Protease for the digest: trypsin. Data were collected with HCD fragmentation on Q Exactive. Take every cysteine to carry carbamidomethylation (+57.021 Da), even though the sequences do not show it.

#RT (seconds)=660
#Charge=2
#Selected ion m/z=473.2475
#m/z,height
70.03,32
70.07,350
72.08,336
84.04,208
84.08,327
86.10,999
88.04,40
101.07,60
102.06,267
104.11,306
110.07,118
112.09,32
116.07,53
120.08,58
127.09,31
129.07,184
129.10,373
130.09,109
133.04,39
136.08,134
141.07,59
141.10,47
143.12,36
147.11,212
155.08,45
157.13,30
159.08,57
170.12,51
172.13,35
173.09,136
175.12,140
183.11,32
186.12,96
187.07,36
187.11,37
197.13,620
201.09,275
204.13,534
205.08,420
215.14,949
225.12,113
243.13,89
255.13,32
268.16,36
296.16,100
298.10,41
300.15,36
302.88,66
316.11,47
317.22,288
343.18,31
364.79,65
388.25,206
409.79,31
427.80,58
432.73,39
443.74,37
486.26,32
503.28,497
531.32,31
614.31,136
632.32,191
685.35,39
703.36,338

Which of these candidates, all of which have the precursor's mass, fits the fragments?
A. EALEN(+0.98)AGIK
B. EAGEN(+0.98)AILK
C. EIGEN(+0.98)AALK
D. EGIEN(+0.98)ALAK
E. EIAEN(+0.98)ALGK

E
The counts of b and y ions that match are 6 for A, 2 for B, 4 for C, 3 for D and 8 for E.

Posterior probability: 0.99
What each peak is:
84.04 imm. E-18
84.08 imm. K-17
86.10 imm. L/I
102.06 a1
129.10 y1-18
130.09 y1-17
147.11 y1
159.08 internal N(+0.98)A-28
173.09 internal AE-28
186.12 y2-18
187.07 internal N(+0.98)A
187.11 y2-17
201.09 internal AE
204.13 y2
215.14 a2
225.12 b2-18
243.13 b2
296.16 b3-18
298.10 internal AEN(+0.98)-18
300.15 internal N(+0.98)AL
316.11 internal AEN(+0.98)
317.22 y3
343.18 y7-18^2+
388.25 y4
486.26 y5-17
503.28 y5
614.31 y6-18
632.32 y6
685.35 y7-18
703.36 y7